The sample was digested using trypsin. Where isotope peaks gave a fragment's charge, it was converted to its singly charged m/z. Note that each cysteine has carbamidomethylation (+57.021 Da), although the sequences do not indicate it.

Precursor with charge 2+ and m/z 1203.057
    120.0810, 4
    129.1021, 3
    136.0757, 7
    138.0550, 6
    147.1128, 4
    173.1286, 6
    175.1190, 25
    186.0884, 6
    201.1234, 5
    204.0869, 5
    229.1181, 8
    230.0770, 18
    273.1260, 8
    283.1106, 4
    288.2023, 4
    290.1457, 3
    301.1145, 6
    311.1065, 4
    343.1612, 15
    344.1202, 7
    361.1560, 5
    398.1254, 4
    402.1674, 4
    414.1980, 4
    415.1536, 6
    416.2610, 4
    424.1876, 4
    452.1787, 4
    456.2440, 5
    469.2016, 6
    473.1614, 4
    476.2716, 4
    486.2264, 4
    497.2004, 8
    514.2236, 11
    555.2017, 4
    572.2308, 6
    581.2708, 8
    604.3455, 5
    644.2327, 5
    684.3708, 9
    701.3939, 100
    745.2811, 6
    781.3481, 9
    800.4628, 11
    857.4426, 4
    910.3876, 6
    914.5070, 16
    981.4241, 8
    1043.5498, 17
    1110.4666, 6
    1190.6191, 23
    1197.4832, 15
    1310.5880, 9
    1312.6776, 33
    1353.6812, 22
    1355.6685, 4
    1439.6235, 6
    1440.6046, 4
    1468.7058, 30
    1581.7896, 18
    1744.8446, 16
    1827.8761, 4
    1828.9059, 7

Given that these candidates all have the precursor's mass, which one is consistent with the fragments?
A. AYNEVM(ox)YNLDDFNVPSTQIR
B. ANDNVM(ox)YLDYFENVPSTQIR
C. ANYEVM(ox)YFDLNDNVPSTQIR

(B)

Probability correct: 99%
Identified fragments: y6 (701.3939), y12 (1468.7058), y1 (175.1190), y10 (1190.6191), y11 (1353.6812), int(ND) (230.0770), y13 (1581.7896), y9 (1043.5498), y8 (914.5070), y14 (1744.8446), b10-H2O (1197.4832), int(ENV) (343.1612), b5 (514.2236), y7 (800.4628), y6-NH3 (684.3708), b5-NH3 (497.2004), int(LD) (229.1181), imm(Y) (136.0757), int(NDN) (344.1202), b4 (415.1536), b2 (186.0884), b3 (301.1145), int(LD-CO) (201.1234), b6-NH3 (644.2327), int(NVM(ox)) (361.1560), y5 (604.3455), imm(F) (120.0810), y2 (288.2023), y3 (416.2610), int(M(ox)Y-CO) (283.1106), int(M(ox)Y) (311.1065), int(PSTQ) (414.1980), int(M(ox)YL) (424.1876)